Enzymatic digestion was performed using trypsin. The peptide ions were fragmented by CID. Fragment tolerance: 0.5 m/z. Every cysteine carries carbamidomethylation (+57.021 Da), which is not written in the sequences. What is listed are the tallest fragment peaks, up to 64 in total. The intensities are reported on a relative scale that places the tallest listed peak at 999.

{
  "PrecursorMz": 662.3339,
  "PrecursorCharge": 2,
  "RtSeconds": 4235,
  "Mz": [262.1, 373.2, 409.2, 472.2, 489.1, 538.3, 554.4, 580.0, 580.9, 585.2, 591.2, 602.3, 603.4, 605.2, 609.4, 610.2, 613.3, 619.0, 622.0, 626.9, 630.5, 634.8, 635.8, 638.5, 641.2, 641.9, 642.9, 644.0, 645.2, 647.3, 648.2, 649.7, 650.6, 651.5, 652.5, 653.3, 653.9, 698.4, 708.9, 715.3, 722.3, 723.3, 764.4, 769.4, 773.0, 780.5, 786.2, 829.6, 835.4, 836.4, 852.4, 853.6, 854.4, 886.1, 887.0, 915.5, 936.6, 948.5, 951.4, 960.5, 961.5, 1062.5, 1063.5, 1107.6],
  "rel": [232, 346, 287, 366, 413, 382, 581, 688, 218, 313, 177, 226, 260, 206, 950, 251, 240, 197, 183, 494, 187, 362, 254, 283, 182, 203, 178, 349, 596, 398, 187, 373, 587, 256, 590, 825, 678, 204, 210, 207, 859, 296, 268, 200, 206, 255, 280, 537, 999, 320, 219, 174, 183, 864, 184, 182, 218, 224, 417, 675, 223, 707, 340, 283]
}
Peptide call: NM(ox)NLLLAEFDK
ID confidence: 99%
Molecular formula: C58H94N14O19S; Monoisotopic mass: 1322.6540 Da; Share of listed intensity explained: 37%; Bonds covered: 8 of 10; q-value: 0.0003; Measured neutral mass: 1322.653 Da; Order not fixed by the main ion series: F9-K11
Labelled peaks: 409.2 = y3 | 538.3 = y4 | 609.4 = y5 | 722.3 = y6 | 835.4 = y7 | 948.5 = y8 | 1062.5 = y9 | 605.2 = y10 2+ | 489.1 = b4 | 602.3 = b5 | 715.3 = b6 | 915.5 = b8 | 472.2 = b4-NH3 | 698.4 = b6-NH3 | 769.4 = b7-NH3 | 262.1 = b2 or y2 | 653.3 = prec-H2O 2+ | 610.2 = y5 13C | 723.3 = y6 13C | 836.4 = y7 13C | 1063.5 = y9 13C